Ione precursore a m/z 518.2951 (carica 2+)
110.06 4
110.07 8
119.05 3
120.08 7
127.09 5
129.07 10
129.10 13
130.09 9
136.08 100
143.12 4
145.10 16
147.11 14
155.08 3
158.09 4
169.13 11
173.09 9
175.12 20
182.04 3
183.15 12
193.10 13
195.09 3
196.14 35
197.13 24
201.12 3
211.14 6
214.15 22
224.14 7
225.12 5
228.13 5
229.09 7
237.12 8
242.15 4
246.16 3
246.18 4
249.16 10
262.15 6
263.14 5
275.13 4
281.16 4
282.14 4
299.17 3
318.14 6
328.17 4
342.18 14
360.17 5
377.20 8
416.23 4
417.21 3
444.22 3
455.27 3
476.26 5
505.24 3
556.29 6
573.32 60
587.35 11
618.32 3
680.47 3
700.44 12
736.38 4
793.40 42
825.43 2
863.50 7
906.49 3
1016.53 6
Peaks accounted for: 147.11: y1, 246.18: y2, 587.35: y5, 700.44: y6, 863.50: y7, 173.09: b2, 129.10: y1-H2O, 130.09: y1-NH3, 155.08: b2-H2O, 318.14: b3-H2O, 145.10: a2, 342.18: INN internal, 505.24: YINN internal, 136.08: Imm-Y
Assignment: ATYINNLVK (99%)
Chemical formula: C47H78N12O14 | Monoisotopic mass: 1034.5760 Da | Error: -0.4 ppm | Bonds covered: 5 of 8 | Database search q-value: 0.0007 | Precursor neutral mass: 1034.576 Da

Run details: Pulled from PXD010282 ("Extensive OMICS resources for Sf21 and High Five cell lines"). The study covers Spodoptera frugiperda and Trichoplusia ni. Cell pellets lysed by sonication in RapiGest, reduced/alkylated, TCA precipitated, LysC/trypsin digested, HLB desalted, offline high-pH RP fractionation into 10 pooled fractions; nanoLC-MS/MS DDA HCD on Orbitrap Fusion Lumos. The sample: strain: Sf21; material: cells; extract: tryptic peptides, high pH reversed-phase prefractionated; method: MaxQuant Andromeda peak list, HCD FTMS. The digestion used trypsin. Fragment m/z values are singly charged equivalents where a charge could be assigned, and as recorded otherwise.